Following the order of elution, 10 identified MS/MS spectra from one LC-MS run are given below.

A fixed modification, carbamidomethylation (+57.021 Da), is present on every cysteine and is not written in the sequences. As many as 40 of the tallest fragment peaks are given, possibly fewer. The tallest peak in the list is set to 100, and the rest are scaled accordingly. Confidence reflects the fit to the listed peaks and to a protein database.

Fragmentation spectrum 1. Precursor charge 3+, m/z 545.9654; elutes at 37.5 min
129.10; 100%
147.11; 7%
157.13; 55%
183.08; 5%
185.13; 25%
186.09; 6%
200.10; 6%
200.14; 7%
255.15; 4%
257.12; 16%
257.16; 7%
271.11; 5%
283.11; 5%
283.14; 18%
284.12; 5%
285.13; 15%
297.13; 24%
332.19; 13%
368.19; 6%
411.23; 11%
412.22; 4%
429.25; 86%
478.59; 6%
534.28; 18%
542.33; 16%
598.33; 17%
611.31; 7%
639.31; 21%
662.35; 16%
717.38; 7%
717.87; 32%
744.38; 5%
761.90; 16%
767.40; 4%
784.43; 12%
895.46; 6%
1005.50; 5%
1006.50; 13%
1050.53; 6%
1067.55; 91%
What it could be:
  IAQGAKPGEGGQLPGQK (secure, 99%)
What each peak is:
129.10; 100% y1-H2O
147.11; 7% y1
157.13; 55% a2
183.08; 5% ?
185.13; 25% b2
186.09; 6% int QG
200.10; 6% int AQ
200.14; 7% int AK
255.15; 4% ?
257.12; 16% int AQG
257.16; 7% y2-H2O
271.11; 5% ?
283.11; 5% ?
283.14; 18% int PGQ
284.12; 5% int PGE
285.13; 15% ?
297.13; 24% ?
332.19; 13% y3
368.19; 6% ?
411.23; 11% y4-H2O
412.22; 4% y4-NH3
429.25; 86% y4
478.59; 6% ?
534.28; 18% y11 2+
542.33; 16% y5
598.33; 17% y12 2+
611.31; 7% ?
639.31; 21% ?
662.35; 16% y14 2+
717.38; 7% y15-H2O 2+
717.87; 32% y15-NH3 2+
744.38; 5% ?
761.90; 16% y16 2+
767.40; 4% y8-NH3
784.43; 12% y8
895.46; 6% y9-H2O
1005.50; 5% ?
1006.50; 13% ?
1050.53; 6% y11-NH3
1067.55; 91% y11

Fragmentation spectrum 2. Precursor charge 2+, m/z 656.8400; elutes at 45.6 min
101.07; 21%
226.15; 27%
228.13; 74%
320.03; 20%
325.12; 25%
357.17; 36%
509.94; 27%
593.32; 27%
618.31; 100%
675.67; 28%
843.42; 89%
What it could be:
  VQELPQPGSETK (probable, 90%)
What each peak is:
101.07; 21% imm(Q)
226.15; 27% ?
228.13; 74% b2
320.03; 20% ?
325.12; 25% ?
357.17; 36% b3
509.94; 27% ?
593.32; 27% ?
618.31; 100% y6
675.67; 28% ?
843.42; 89% y8

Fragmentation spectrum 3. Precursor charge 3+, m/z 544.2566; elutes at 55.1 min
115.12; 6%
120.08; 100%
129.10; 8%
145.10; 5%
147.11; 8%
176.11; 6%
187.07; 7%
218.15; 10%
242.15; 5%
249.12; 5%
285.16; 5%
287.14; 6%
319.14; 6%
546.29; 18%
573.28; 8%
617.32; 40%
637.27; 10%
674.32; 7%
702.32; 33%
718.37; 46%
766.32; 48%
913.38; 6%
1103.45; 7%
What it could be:
  FRM(+15.99)EGEFTADNVAK (secure, 99%)
What each peak is:
115.12; 6% ?
120.08; 100% imm(F)
129.10; 8% y1-H2O
145.10; 5% ?
147.11; 8% y1
176.11; 6% ?
187.07; 7% int EG
218.15; 10% y2
242.15; 5% ?
249.12; 5% int FT
285.16; 5% ?
287.14; 6% ?
319.14; 6% b5 2+
546.29; 18% y5
573.28; 8% b5-CH4SO
617.32; 40% y6
637.27; 10% b5
674.32; 7% ?
702.32; 33% b6-CH4SO
718.37; 46% y7
766.32; 48% b6
913.38; 6% b7
1103.45; 7% ?

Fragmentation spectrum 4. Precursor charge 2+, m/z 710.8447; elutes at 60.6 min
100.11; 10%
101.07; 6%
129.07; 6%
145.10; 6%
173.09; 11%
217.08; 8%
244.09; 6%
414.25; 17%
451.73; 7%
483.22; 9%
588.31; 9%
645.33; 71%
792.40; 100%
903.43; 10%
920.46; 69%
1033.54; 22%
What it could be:
  GADGSLQFGSSPAAR (secure, 99%)
What each peak is:
100.11; 10% ?
101.07; 6% a2
129.07; 6% b2
145.10; 6% ?
173.09; 11% ?
217.08; 8% ?
244.09; 6% b3
414.25; 17% y4
451.73; 7% y9-H2O 2+
483.22; 9% b6-H2O
588.31; 9% y6
645.33; 71% y7
792.40; 100% y8
903.43; 10% y9-NH3
920.46; 69% y9
1033.54; 22% y10

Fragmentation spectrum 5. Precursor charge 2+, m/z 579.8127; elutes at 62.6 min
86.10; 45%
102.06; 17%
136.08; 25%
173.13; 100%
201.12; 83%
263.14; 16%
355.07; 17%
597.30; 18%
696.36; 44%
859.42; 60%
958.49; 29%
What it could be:
  TVVYVAYSTR (probable, 90%)
What each peak is:
86.10; 45% ?
102.06; 17% ?
136.08; 25% imm(Y)
173.13; 100% a2
201.12; 83% b2
263.14; 16% int VY
355.07; 17% ?
597.30; 18% y5
696.36; 44% y6
859.42; 60% y7
958.49; 29% y8

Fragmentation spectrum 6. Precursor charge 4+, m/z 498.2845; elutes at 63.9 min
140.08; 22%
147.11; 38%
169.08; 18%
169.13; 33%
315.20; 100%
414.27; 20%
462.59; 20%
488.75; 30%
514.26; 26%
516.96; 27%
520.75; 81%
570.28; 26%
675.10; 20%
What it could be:
  IREDLM(+15.99)EHVIKPVVPAK (probable, 90%)
What each peak is:
140.08; 22% ?
147.11; 38% y1
169.08; 18% ?
169.13; 33% ?
315.20; 100% y3
414.27; 20% y4
462.59; 20% ?
488.75; 30% ?
514.26; 26% b4
516.96; 27% ?
520.75; 81% b8 2+
570.28; 26% b9 2+
675.10; 20% ?

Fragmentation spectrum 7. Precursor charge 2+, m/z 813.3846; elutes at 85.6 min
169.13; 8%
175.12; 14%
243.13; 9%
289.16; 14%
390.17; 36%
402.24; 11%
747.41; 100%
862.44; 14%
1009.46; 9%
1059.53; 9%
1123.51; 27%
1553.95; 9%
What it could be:
  LEM(+15.99)LNM(+15.99)DPTFLNR (secure, 99%)
What each peak is:
169.13; 8% ?
175.12; 14% y1
243.13; 9% b2
289.16; 14% y2
390.17; 36% b3
402.24; 11% y3
747.41; 100% y6
862.44; 14% y7
1009.46; 9% ?
1059.53; 9% ?
1123.51; 27% y9
1553.95; 9% ?

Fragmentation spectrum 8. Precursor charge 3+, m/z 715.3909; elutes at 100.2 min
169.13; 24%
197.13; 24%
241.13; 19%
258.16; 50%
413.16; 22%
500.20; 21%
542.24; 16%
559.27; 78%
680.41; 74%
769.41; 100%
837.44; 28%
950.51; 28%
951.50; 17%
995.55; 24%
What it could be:
  VPVPSDIEIAQSVEPVHISK (probable, 90%)
What each peak is:
169.13; 24% a2
197.13; 24% b2
241.13; 19% ?
258.16; 50% ?
413.16; 22% ?
500.20; 21% ?
542.24; 16% ?
559.27; 78% ?
680.41; 74% y6
769.41; 100% ?
837.44; 28% b8
950.51; 28% b9
951.50; 17% ?
995.55; 24% y9

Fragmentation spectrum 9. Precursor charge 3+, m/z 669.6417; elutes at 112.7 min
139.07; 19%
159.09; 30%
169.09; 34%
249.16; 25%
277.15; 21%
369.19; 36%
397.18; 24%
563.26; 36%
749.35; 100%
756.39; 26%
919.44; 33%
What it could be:
  IYSFNEGNYGLWDDSVK (probable, 90%)
What each peak is:
139.07; 19% ?
159.09; 30% imm(W)
169.09; 34% ?
249.16; 25% a2
277.15; 21% b2
369.19; 36% ?
397.18; 24% ?
563.26; 36% y5
749.35; 100% y6
756.39; 26% ?
919.44; 33% y8

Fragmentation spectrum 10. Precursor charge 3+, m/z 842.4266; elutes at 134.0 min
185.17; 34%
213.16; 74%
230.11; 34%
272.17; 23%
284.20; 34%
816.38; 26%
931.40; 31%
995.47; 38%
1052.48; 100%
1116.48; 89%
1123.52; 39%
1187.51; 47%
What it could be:
  LVAVDVATGAVTQLAGGADFYM(+15.99)SPR (probable, 90%)
What each peak is:
185.17; 34% a2
213.16; 74% b2
230.11; 34% int TQ
272.17; 23% y2
284.20; 34% b3
816.38; 26% y6
931.40; 31% y7
995.47; 38% ?
1052.48; 100% y10-CH4SO
1116.48; 89% y10
1123.52; 39% y11-CH4SO
1187.51; 47% y11

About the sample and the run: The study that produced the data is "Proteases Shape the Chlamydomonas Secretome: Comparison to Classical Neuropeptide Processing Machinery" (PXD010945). Sample origin: Chlamydomonas reinhardtii. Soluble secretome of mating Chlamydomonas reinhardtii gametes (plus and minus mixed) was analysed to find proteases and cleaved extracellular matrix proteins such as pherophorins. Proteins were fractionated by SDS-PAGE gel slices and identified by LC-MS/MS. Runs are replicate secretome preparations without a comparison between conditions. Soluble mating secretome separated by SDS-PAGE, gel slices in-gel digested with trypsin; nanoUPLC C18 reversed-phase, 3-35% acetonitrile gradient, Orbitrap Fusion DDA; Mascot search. Conditions of this sample: material: soluble secretome of mating gametes; extract: SDS-PAGE gel slice, tryptic digest. Cleaved with trypsin. Data were collected on Orbitrap Fusion.